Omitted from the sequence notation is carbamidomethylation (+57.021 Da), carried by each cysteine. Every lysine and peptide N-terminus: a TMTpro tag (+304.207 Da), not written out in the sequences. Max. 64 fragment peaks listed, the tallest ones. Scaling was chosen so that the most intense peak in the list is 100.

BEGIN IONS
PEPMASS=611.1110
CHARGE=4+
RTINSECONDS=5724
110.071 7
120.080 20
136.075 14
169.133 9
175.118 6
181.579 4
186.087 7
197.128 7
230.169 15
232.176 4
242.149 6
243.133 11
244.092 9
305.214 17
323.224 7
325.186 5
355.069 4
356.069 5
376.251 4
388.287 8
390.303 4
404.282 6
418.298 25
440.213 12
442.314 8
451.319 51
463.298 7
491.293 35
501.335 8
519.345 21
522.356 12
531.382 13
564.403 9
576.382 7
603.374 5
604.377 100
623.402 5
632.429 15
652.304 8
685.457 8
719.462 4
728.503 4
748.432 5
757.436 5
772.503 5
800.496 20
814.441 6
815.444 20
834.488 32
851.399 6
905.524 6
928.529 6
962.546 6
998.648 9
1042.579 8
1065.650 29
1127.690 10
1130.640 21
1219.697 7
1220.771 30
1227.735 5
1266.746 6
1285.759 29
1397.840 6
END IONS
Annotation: 604.377 [b2], 451.319 [y1], 491.293 [b1], 1285.759 [y6], 800.496 [b4], 305.214 [cleaved tag], 440.213 [int. PVQD], 1127.690 [y4], 998.648 [y3], 442.314 [y2(2+)], 463.298 [a1], 576.382 [a2], 772.503 [a4], 748.432 [y8-H2O(2+)], 757.436 [y8(2+)], 325.186 [int. PVQ]
Best match: WLPVQDLGTEDKK
Certainty: very strong
Elemental formula: C93[13C]21H184N20[15N]6O31 | Bonds covered: 9 of 12 | Species: Mus musculus

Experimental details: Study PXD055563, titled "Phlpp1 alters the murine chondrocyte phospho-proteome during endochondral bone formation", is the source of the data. Source species: Mus musculus. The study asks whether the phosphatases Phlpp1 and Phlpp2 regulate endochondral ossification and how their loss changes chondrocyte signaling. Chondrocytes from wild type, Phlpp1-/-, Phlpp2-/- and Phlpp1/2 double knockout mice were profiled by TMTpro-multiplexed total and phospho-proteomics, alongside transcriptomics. Recorded for this sample: material: chondrocytes; extract: total protein (unenriched); fraction: 02. Protein cleavage by trypsin. These spectra were measured on Orbitrap Fusion Lumos.